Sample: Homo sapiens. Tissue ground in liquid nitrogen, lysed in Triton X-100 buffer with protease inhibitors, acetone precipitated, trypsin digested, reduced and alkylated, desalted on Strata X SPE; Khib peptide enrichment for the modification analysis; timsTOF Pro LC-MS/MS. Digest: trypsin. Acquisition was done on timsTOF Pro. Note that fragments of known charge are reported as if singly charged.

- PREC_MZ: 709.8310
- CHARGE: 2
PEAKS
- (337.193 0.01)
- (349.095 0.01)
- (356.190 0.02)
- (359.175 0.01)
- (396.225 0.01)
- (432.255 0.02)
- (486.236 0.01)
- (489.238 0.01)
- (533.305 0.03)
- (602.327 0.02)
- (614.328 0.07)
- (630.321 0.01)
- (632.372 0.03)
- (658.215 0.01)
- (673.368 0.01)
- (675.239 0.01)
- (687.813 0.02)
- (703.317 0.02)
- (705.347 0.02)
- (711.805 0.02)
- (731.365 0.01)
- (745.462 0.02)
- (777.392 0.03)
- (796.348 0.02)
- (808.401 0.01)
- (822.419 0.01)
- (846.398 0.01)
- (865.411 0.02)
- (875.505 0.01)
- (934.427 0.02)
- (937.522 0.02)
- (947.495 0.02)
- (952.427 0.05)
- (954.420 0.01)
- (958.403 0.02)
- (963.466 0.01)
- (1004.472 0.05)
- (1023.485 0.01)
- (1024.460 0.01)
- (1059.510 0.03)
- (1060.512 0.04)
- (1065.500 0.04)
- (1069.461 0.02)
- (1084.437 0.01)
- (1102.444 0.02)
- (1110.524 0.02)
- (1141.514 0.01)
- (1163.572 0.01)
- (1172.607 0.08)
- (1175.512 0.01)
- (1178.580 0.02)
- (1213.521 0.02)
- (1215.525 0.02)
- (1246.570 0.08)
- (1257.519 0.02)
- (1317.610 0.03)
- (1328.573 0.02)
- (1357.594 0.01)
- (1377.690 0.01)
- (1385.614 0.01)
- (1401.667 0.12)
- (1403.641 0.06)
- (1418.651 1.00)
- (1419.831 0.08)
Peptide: unidentified